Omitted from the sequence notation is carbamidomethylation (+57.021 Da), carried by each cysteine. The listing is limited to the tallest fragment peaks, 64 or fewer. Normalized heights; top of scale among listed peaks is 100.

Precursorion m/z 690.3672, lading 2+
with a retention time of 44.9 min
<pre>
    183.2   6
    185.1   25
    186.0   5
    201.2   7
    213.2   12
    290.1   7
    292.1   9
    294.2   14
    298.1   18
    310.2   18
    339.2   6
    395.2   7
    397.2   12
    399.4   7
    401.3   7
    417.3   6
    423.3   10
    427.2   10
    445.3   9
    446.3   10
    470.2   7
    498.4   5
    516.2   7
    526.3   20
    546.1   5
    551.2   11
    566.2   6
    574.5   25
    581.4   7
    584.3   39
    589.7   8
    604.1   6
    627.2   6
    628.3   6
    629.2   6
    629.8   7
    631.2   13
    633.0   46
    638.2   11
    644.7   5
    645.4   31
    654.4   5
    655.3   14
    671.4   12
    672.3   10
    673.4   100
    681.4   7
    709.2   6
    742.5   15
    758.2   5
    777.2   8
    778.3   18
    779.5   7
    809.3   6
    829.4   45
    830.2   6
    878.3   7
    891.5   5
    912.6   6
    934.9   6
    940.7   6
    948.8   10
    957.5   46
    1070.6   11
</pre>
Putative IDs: {"DPPLQSASPALQR": "99%"}
PTMs: none
Mass error: -0.5 ppm
Bond coverage: 8 of 12
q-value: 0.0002
Protein: Cullin-7 (Cul7, Q8VE73)
Protein positions: 590-602
Species: Mus musculus
Residues whose order the peaks leave open: P9-R13
Explained peaks:
m/z 185.1: a2
m/z 213.2: b2
m/z 292.1: b3-H2O
m/z 310.2: b3
m/z 395.2: a4
m/z 423.3: b4
m/z 551.2: b5
m/z 584.3: y5
m/z 633.0: y12++
m/z 638.2: b6
m/z 654.4: y6-NH3
m/z 671.4: y6
m/z 742.5: y7
m/z 778.3: b8-H2O
m/z 829.4: y8
m/z 957.5: y9
m/z 1070.6: y10

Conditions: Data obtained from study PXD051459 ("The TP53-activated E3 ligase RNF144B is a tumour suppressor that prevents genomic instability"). This sample is of Mus musculus origin. The study asks which proteins the TP53 target E3 ubiquitin ligase RNF144B controls during suppression of transformation. Oncogene-expressing (E1A and HRas G12V) mouse embryonic fibroblasts carrying a control shRNA against Renilla luciferase or an shRNA against Rnf144b were compared by label-free steady-state proteomics in three biological replicates each. Sample details: material: oncogene-expressing (E1A, HRas G12V) mouse embryonic fibroblasts; genotype: control shRNA (Renilla); medium: DMEM with 10% FBS. Proteins were subjected to digestion with trypsin. Fragmentation by HCD; spectra measured on Orbitrap Eclipse. Fragment m/z values are accurate only to about 0.5.